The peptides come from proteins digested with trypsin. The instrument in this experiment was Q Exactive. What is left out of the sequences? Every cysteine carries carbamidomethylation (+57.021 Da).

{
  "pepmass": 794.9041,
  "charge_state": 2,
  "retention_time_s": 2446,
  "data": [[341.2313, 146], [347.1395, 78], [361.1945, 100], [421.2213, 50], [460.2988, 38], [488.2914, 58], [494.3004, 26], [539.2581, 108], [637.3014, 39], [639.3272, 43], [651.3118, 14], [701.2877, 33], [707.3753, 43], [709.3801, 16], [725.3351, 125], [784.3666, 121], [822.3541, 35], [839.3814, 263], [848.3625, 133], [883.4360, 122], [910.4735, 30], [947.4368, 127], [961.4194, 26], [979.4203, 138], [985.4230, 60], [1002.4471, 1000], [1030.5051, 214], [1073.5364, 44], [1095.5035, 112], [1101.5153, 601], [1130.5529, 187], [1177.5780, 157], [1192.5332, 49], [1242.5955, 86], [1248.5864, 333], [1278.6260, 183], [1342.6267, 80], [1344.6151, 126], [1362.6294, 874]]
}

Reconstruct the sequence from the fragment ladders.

The precursor ion at m/z 794.9041 carries charge 2+, so its neutral mass is 1587.794 Da.

y fragments, read from the C-terminus, starting with one water and one proton (19.018):
y? 539.2581: +520.2403 = unidentified residues
y? 725.3351: +186.0770 = W
y? 839.3814: +114.0463 = N
y? 1002.4471: +163.0657 = Y
y? 1101.5153: +99.0682 = V
y? 1248.5864: +147.0711 = F
y? 1362.6294: +114.0430 = N
Subtract the last y ion from the whole peptide (MH+): 226.17 = perhaps L/I + L/I

These steps get as far as {226.17}NFVYNW{520.2403}, leaving the gaps open.

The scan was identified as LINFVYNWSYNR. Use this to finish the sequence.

226.17 Da is LI, whose residues add up to 226.168.
520.2403 Da is SYNR, whose residues add up to 520.239.
Peptide mass: 1587.783 Da (calculated).

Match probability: 0.99
Fragment annotation: b4 at 488.29, y4 at 539.26, y5 at 725.34, y6-NH3 at 822.35, y6 at 839.38, y7-NH3 at 985.42, y7 at 1002.45, y8 at 1101.52, y9 at 1248.59, y10-H2O at 1344.62, y10 at 1362.63